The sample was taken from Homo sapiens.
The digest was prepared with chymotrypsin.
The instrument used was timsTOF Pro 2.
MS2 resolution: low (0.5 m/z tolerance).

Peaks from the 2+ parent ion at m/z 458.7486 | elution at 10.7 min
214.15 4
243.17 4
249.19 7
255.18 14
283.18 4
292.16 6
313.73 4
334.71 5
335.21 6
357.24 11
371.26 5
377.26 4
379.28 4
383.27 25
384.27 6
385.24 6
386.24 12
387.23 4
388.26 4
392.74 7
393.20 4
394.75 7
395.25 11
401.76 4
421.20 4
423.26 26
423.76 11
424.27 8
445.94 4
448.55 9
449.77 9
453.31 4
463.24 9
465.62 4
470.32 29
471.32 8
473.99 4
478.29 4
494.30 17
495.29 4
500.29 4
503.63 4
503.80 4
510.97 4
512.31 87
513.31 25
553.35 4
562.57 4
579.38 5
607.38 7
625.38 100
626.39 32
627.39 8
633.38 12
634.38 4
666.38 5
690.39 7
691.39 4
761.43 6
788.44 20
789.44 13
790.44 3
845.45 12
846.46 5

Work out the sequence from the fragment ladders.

Converting the precursor at m/z 458.7486 (2+) to neutral mass gives 915.483 Da.

We read the y series from the C-terminus, starting from water plus a proton (19.018):
y2 255.18: +236.16 = possibly H + V (order not shown)
y3 383.27: +128.09 = K/Q
y4 512.31: +129.04 = E
y5 625.38: +113.07 = L/I
y6 788.44: +163.06 = Y
y7 845.45: +57.01 = G
Step from the last y ion to MH+: 71.04 = A

The b ions, taken from the N-terminus, build up from a proton (1.007):
b? 292.16: +291.15 = possibly C(+57.02) + M, or K/Q + Y (order not shown)
b? 761.43: +469.27 = a gap, not read here
From the last b ion up to MH+ less water: 137.05 = H

Between the cleavages of b 761.43 and y 255.18, by the precursor mass: 99.11 = V

The spectrum is assigned to AGYIEKVH, calculated mass 915.481 Da. The ladders do not distinguish L from I or K from Q.

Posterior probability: 99%
Ion assignments: 255.18 (y2) | 383.27 (y3) | 512.31 (y4) | 625.38 (y5) | 788.44 (y6) | 845.45 (y7) | 423.26 (y7 2+) | 292.16 (b3) | 761.43 (b7) | 494.30 (y4-H2O) | 607.38 (y5-H2O) | 377.26 (a4) | 449.77 (prec-H2O 2+) | 384.27 (y3 13C) | 513.31 (y4 13C) | 626.39 (y5 13C) | 789.44 (y6 13C) | 846.46 (y7 13C)